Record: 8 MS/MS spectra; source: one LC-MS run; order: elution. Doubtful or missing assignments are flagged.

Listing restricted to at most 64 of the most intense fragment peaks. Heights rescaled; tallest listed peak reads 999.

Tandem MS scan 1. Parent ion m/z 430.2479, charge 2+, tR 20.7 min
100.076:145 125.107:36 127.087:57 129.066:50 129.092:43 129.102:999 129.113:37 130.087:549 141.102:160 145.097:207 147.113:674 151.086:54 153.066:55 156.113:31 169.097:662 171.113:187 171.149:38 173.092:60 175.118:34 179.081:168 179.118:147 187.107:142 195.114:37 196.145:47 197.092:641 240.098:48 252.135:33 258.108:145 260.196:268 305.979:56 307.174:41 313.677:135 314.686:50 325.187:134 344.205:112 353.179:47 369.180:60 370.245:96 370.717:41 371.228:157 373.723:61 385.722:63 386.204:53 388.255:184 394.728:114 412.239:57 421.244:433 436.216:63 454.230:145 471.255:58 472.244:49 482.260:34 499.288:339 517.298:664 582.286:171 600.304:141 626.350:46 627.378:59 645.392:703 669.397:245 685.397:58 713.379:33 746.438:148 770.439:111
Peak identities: 129.102 (y_1-H2O) | 130.087 (y_1-NH3) | 147.113 (y_1) | 240.098 (b_2-H2O) | 258.108 (b_2) | 260.196 (y_2) | 353.179 (b_3-H2O) | 370.245 (y_3-H2O) | 371.228 (y_3-NH3) | 388.255 (y_3) | 421.244 (parent-H2O²⁺) | 454.230 (b_4-H2O) | 472.244 (b_4) | 582.286 (b_5-H2O) | 600.304 (b_5) | 713.379 (b_6)
First choice: QELTQIK 0.30

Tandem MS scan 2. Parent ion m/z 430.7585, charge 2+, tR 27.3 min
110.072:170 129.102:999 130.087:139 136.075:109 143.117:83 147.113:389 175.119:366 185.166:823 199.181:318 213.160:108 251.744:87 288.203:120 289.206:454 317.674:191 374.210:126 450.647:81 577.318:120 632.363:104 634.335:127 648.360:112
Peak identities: none
First choice: no confident match

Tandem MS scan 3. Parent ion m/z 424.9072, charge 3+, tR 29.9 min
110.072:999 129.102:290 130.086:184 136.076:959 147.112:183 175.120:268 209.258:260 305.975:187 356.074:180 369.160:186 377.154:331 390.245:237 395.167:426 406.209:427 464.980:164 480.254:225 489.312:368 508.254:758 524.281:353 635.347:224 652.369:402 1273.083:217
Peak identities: 110.072 (H immonium) | 129.102 (y_1-H2O) | 130.086 (y_1-NH3) | 136.076 (Y immonium) | 147.112 (y_1) | 377.154 (b_3-H2O) | 390.245 (y_3) | 395.167 (b_3) | 480.254 (a_4) | 489.312 (y_4) | 508.254 (b_4) | 635.347 (y_5-NH3) | 652.369 (y_5)
First choice: HEQLLYVSRK 0.99

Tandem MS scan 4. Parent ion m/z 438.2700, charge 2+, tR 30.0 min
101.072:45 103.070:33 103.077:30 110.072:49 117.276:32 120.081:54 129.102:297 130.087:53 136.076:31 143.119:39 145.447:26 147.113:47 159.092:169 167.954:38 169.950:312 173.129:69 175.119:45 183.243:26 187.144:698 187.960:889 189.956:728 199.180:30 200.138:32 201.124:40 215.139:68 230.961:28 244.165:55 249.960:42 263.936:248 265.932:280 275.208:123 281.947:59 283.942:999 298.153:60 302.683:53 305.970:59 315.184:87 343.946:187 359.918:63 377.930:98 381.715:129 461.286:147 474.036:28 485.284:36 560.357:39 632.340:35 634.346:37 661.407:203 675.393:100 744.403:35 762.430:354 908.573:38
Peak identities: 129.102 (y_1-H2O) | 130.087 (y_1-NH3) | 147.113 (y_1) | 159.092 (W immonium) | 187.144 (a_2) | 215.139 (b_2) | 275.208 (y_2) | 461.286 (y_3) | 560.357 (y_4) | 661.407 (y_5)
First choice: TLTVWKK 0.90

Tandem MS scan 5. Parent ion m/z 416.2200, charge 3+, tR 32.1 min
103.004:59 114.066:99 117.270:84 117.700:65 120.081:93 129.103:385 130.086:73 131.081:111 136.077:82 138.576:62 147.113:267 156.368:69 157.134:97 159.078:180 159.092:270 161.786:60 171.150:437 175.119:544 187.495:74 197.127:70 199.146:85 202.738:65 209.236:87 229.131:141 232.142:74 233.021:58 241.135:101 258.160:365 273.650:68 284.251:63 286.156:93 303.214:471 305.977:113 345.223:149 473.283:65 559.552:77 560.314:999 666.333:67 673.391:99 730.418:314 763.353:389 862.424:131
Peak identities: none
First choice: not identified

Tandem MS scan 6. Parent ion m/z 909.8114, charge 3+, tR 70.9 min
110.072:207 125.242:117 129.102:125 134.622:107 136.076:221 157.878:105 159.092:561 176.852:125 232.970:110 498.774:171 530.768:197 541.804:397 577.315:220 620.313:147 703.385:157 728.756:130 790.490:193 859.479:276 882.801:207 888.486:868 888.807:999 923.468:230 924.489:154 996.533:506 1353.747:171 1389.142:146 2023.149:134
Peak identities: 110.072 (H immonium) | 136.076 (Y immonium) | 159.092 (W immonium) | 530.768 (y_10²⁺) | 541.804 (b_10²⁺) | 577.315 (b_11²⁺) | 620.313 (y_6) | 703.385 (y_7-CH4SO) | 790.490 (b_8) | 859.479 (y_9-CH4SO) | 923.468 (y_9) | 996.533 (y_10-CH4SO) | 1353.747 (b_13)
First choice: RPAGVPLVYEALSWQHGVFVGAAM(ox)R 0.90

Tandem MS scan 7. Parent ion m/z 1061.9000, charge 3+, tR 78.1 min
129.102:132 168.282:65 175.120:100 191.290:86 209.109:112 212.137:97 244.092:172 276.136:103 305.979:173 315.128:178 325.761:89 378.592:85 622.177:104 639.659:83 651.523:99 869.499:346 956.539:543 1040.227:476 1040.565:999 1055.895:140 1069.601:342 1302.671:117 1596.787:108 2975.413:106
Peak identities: none
First choice: no peptide assigned

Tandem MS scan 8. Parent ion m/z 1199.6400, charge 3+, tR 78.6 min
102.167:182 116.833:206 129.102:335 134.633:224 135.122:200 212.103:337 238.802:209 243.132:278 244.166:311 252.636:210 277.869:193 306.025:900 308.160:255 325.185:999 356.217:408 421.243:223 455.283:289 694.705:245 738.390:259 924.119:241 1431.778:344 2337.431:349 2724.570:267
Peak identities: none
First choice: no reliable match

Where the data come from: Organism: Homo sapiens. Recorded for this sample: run type: fraction series; material: kidney cortex biopsy, pooled; fraction: gel slice 11. Enzyme: trypsin. Acquisition instrument: Q Exactive HF.